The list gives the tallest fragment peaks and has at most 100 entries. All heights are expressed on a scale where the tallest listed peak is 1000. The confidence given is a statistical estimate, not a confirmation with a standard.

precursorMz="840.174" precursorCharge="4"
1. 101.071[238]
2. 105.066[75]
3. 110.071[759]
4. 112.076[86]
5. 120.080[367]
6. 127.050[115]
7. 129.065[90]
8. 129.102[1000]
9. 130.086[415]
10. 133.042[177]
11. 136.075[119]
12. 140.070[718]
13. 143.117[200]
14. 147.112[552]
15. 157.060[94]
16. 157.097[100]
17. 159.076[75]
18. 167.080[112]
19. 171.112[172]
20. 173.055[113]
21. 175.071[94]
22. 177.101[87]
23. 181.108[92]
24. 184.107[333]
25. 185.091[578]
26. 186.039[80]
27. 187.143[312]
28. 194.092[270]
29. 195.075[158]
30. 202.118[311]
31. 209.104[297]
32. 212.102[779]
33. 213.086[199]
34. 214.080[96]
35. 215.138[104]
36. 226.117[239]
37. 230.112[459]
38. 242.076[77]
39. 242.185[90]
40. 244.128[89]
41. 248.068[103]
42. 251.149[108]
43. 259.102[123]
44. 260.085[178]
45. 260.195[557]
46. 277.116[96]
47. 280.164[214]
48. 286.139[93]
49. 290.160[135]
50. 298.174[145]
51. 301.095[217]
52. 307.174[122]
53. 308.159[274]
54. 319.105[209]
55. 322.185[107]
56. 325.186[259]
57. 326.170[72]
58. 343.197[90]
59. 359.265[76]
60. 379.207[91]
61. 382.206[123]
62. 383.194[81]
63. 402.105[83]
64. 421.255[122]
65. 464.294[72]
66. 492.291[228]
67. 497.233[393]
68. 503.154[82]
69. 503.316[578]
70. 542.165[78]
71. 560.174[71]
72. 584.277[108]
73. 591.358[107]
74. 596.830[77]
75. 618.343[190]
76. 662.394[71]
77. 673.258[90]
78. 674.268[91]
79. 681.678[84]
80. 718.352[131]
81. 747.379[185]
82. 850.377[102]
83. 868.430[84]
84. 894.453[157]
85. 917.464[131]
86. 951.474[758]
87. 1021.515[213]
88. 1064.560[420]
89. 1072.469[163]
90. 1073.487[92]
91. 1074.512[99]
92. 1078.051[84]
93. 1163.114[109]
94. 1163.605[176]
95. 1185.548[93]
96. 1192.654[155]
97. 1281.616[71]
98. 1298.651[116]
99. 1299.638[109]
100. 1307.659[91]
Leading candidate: QTIGN[Deamidated]SC[Carbamidomethyl]GTIGLIHAVANNQDKLGFEDGSVLK
Reliability: medium, 70%
Competing matches: QTIGNSC[Carbamidomethyl]GTIGLIHAVANNQDKLGFEDGSVLK as its M+1 isotope - very low, 10%; QTIGNSC[Carbamidomethyl]GTIGLIHAVAN[Deamidated]NQDKLGFEDGSVLK - very low, 5%; QTIGNSC[Carbamidomethyl]GTIGLIHAVANN[Deamidated]QDKLGFEDGSVLK - very low, 5%
Protein: Ubiquitin carboxyl-terminal hydrolase isozyme L1 (UCHL1, P09936)
Protein's organism: Homo sapiens
Precursor neutral mass: 3356.667 Da
Peak identities (best match): y1-H2O = 129.102, b2-H2O = 212.102, immonium H = 110.071, y9 = 951.474, y5 = 503.316, y2 = 260.195, y1 = 147.112, b2 = 230.112, y10 = 1064.560, y1-NH3 = 130.086, b5-H2O = 497.233, immonium F = 120.080, a2 = 202.118, int. HA = 209.104, b3-H2O = 325.186, a1 = 101.071, int. C[Carbamidomethyl]GT-H2O = 301.095, y19²⁺ = 1021.515, int. C[Carbamidomethyl]GT = 319.105, int. IG-CO = 143.117, b2-NH3 = 213.086, y6 = 618.343, y7 = 747.379, int. GN[Deamidated]S = 260.085, immonium C(cam) = 133.042, int. IG = 171.112, b11-H2O = 1072.469, y8 = 894.453, y11 = 1192.654, b14-H2O²⁺ = 718.352, y17²⁺ = 917.464, b4-H2O = 382.206, int. GLIH = 421.255, int. GN[Deamidated] = 173.055, y22²⁺ = 1163.114, int. IH = 251.149, int. IHA = 322.185, y4-NH3²⁺ = 215.138, int. SC[Carbamidomethyl] = 248.068, b21-H2O²⁺ = 1074.512, int. FE = 277.116, int. IGN[Deamidated] = 286.139, b12-H2O = 1185.548, int. HA-CO = 181.108, int. HAVA = 379.207, b3 = 343.197, y2-H2O = 242.185, int. DK = 244.128, y20²⁺ = 1078.051, b4-NH3 = 383.194, int. GN[Deamidated]S-H2O = 242.076, y11²⁺ = 596.830, y3 = 359.265, int. GT = 159.076, b3-NH3 = 326.170

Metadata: The biological material was derived from Homo sapiens. Experimental condition: strain: HUVEC (primary human umbilical vein endothelial cells); material: endothelial cells; extract: cytoplasmic protein fraction; treatment: untreated control; method: Q Exactive, data-dependent acquisition, label-free. Digestion enzyme: trypsin. Frag. method: HCD.